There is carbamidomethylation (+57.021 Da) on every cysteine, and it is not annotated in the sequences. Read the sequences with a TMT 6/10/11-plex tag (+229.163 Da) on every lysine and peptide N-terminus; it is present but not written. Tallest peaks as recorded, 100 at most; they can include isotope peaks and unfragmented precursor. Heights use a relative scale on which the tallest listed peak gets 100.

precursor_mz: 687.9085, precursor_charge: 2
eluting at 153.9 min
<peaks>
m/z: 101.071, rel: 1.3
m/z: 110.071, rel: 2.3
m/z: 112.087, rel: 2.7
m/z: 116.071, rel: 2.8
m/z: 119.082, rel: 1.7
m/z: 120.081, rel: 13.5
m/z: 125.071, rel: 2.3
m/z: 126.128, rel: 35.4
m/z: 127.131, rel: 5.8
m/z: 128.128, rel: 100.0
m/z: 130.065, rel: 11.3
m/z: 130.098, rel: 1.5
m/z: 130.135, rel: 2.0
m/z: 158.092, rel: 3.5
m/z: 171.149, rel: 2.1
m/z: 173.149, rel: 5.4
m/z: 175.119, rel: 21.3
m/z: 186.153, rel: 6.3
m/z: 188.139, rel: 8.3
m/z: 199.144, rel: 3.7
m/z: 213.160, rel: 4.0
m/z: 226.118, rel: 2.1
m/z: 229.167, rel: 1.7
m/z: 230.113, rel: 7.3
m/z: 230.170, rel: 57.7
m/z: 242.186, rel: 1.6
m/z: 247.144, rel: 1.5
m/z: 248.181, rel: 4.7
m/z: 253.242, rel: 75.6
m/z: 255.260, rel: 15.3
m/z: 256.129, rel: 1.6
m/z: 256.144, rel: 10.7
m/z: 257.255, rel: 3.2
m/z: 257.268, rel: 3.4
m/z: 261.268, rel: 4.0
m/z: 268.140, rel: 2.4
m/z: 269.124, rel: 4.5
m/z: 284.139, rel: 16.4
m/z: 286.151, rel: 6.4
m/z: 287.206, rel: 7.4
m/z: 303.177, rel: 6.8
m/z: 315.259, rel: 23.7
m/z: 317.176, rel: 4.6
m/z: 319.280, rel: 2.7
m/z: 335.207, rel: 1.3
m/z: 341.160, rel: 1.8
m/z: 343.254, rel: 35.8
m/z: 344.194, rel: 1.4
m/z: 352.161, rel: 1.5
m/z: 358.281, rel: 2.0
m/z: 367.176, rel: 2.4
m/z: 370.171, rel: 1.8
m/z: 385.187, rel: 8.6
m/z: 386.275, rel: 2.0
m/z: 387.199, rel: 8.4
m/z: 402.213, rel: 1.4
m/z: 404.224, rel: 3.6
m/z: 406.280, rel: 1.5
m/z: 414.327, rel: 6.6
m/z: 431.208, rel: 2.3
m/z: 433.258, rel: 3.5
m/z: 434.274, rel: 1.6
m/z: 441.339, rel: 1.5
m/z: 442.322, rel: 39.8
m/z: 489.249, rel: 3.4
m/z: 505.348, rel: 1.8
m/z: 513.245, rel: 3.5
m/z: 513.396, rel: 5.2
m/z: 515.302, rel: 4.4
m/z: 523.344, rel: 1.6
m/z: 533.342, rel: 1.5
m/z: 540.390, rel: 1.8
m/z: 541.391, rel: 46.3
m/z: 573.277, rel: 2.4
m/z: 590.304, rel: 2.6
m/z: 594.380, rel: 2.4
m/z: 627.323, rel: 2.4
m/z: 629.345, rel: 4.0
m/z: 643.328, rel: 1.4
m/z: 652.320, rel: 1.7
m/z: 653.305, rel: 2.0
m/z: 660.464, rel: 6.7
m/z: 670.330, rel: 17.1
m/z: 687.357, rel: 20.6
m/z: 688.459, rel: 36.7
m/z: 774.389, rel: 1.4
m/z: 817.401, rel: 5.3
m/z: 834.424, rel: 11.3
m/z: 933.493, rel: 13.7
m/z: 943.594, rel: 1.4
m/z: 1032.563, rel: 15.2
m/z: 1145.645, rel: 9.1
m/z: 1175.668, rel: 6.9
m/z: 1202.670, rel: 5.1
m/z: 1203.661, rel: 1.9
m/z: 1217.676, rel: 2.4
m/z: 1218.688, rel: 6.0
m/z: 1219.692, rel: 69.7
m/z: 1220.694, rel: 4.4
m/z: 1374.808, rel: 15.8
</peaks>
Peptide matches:
1. LVVFPWTQR (0.99)
PTMs: only the fixed ones; Elemental formula: C64[13C]4H104N15[15N]O14; Precursor error: +0.1 ppm; Matched intensity: 54%; Backbone bonds with an ion: 7 of 8; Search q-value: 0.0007; Species: Cyprinodon variegatus; Precursor neutral mass: 1373.802 Da; Stretches of unproven order: F4-P5
Fragment annotation: immonium Q 101.071 | immonium R-17 112.087 | immonium F 120.081 | reporter 126.128 | reporter 127.131 | reporter 128.128 | reporter 130.135 | y1-17 158.092 | y1 175.119 | tag ion 230.170 | y2-17 286.151 | y2 303.177 | a1 315.259 | b1 343.254 | VFP internal 344.194 | PWT-18 internal 367.176 | PWT internal 385.187 | y3-17 387.199 | y3 404.224 | a2 414.327 | FPW internal 431.208 | b2 442.322 | PWTQ internal 513.245 | a3 513.396 | b3 541.391 | y4-17 573.277 | y4 590.304 | y5-17 670.330 | y6-17 817.401 | y6 834.424 | y7 933.493 | y8 1032.563 | precursor 1374.808

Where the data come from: This sample is of Cyprinodon variegatus origin. Sample conditions: run type: fraction series; material: liver; sex: male; TMT mix: 5 ethinyl estradiol 100 ng/L pools and 5 solvent control (DMSO) pools; time: 7 days exposure. The protein sample was treated with trypsin for digestion. The experiment used LTQ Orbitrap Elite as its mass spectrometer.